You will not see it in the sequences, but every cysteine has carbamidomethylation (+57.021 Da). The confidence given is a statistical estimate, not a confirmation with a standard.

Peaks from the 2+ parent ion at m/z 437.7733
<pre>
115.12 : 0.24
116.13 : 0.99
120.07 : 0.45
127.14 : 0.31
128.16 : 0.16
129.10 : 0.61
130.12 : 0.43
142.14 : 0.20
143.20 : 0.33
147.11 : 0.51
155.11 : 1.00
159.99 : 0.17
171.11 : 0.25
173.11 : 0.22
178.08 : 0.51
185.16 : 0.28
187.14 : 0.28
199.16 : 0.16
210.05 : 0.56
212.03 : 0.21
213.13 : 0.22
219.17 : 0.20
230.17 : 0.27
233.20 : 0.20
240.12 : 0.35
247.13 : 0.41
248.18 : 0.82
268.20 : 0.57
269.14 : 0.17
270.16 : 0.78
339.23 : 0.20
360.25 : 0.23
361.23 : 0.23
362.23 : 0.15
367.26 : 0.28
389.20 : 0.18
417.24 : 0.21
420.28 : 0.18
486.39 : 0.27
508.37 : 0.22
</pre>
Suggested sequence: PGIVFITK
How sure: weak
Alternatives: PGVIFLTK, very weak; PAVVFLTK, very weak
Precursor neutral mass: 873.532 Da
Ion assignments for the first candidate: 120.07 imm(F) | 127.14 a(2)+ | 129.10 y(1)-H2O+ | 147.11 y(1)+ | 155.11 b(2)+ | 230.17 y(2)-H2O+ | 240.12 a(3)+ | 248.18 y(2)+ | 268.20 b(3)+ | 361.23 y(3)+ | 367.26 b(4)+ | 508.37 y(4)+

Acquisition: Digestion protease: trypsin. Fragmented using HCD. Fragment tolerance: 0.5 m/z.